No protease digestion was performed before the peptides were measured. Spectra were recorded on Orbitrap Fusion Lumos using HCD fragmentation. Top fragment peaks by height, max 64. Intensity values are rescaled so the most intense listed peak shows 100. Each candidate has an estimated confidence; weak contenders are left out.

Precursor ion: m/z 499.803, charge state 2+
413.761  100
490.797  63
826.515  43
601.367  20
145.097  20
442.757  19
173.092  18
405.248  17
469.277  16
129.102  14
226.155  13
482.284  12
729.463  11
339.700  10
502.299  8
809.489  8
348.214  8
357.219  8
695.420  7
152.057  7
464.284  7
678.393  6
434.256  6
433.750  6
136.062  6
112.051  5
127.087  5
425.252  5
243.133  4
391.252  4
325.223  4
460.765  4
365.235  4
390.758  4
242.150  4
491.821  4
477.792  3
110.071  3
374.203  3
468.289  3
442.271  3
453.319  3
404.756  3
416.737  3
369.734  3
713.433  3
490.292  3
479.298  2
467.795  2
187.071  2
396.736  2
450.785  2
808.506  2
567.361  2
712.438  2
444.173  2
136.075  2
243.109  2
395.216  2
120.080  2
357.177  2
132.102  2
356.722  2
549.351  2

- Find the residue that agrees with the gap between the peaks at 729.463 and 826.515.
  A residue mass of 97.053, that of proline (P), matches the observed gap of 97.052.

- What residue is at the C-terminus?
  That is leucine or isoleucine (L/I).

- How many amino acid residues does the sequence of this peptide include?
  A total of 9 residues.

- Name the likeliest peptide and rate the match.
  ATPKVKNQL
Conf.: 0.99

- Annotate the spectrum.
  132.102,y1
374.203,y3
502.299,y4
601.367,y5
729.463,y6
365.235,y6 2+
826.515,y7
413.761,y7 2+
464.284,y8 2+
173.092,b2
434.256,b8 2+
243.133,y2-NH3
357.177,y3-NH3
712.438,y6-NH3
356.722,y6-NH3 2+
809.489,y7-NH3
405.248,y7-NH3 2+
479.298,b5-H2O
425.252,b8-H2O 2+
145.097,a2
242.150,a3
490.797,precursor-H2O 2+
226.155,int PK
243.109,int NQ
325.223,int PKV
453.319,int PKVK
567.361,int PKVKN
695.420,int PKVKNQ

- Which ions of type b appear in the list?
  b2 and b8.

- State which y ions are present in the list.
  y1, y3, y4, y5, y6, y7 and y8.